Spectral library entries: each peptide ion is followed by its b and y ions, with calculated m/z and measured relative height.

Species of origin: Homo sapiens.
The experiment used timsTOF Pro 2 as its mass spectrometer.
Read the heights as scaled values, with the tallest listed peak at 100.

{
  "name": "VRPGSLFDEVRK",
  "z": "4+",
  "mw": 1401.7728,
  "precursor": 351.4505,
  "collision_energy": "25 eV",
  "peak_list": [[256.177,55,"b2"],[323.680,100,"y5(2+)"],[379.221,40,"b7(2+)"],[397.214,71,"y6(2+)"],[402.282,66,"y3"],[497.272,63,"y8(2+)"],[497.283,48,"b5"],[531.325,70,"y4"],[646.352,44,"y5"],[793.420,46,"y6"]]
}

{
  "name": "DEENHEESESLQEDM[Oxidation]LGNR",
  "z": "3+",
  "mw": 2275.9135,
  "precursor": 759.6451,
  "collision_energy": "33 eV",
  "peak_list": [[289.162,7,"y2"],[346.183,66,"y3"],[459.267,36,"y4"],[489.719,62,"y8(2+)"],[546.261,47,"y9(2+)"],[550.194,41,"b9(2+)"],[593.710,100,"b10(2+)"],[606.303,39,"y5"],[625.221,46,"b5"],[650.252,32,"b11(2+)"],[697.814,23,"y12(2+)"],[714.281,41,"b12(2+)"],[721.330,35,"y6"],[754.264,33,"b6"],[778.803,18,"b13(2+)"],[850.372,52,"y7"],[883.306,31,"b7"],[909.834,50,"b15(2+)"],[970.338,37,"b8"],[978.431,31,"y8"],[1091.515,32,"y9"],[1099.381,28,"b9"],[1186.413,35,"b10"],[1299.497,4,"b11"]]
}

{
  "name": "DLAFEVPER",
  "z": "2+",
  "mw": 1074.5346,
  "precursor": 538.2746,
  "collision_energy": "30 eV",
  "peak_list": [[229.118,86,"b2"],[300.155,68,"b3"],[401.214,61,"y3"],[447.224,100,"b4"],[500.283,54,"y4"],[576.266,46,"b5"],[629.325,58,"y5"],[776.394,99,"y6"],[847.431,65,"y7"],[901.430,34,"b8"]]
}

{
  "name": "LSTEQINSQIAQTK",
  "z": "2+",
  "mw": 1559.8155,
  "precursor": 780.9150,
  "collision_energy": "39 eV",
  "peak_list": [[248.160,30,"y2"],[302.171,21,"b3"],[376.219,47,"y3"],[431.214,19,"b4"],[447.256,100,"y4"],[559.272,75,"b5"],[560.340,34,"y5"],[672.356,58,"b6"],[688.399,24,"y6"],[775.431,18,"y7"],[786.399,18,"b7"],[873.431,22,"b8"],[889.474,65,"y8"],[1001.490,22,"b9"],[1002.558,36,"y9"],[1114.574,8,"b10"],[1130.616,21,"y10"],[1185.611,12,"b11"],[1259.659,10,"y11"]]
}

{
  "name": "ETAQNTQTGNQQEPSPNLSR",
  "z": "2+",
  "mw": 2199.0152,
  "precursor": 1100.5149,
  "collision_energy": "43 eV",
  "peak_list": [[375.235,58,"y3"],[544.236,37,"b5"],[586.331,28,"y5"],[770.416,100,"y7"],[773.342,25,"b7"],[874.390,36,"b8"],[899.458,25,"y8"],[1027.517,33,"y9"],[1045.454,22,"b10"],[1155.575,17,"y10"],[1173.513,30,"b11"],[1269.618,19,"y11"],[1301.572,27,"b12"],[1326.640,21,"y12"],[1427.687,27,"y13"],[1430.614,20,"b13"]]
}

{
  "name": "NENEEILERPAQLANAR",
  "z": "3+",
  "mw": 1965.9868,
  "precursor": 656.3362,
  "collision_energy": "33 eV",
  "peak_list": [[244.093,25,"b2"],[358.136,18,"b3"],[360.199,20,"y3"],[372.212,12,"y7(2+)"],[420.738,22,"y8(2+)"],[431.236,17,"y4"],[487.178,19,"b4"],[498.789,27,"y9(2+)"],[544.320,29,"y5"],[563.310,54,"y10(2+)"],[564.270,23,"b9(2+)"],[612.796,21,"b10(2+)"],[616.221,10,"b5"],[619.852,100,"y11(2+)"],[672.379,24,"y6"],[676.394,41,"y12(2+)"],[712.344,14,"b12(2+)"],[729.305,13,"b6"],[740.915,42,"y13(2+)"],[805.436,71,"y14(2+)"],[840.469,19,"y8"],[842.389,8,"b7"],[862.458,44,"y15(2+)"],[926.979,22,"y16(2+)"],[1127.533,11,"b9"],[1295.623,11,"b11"]]
}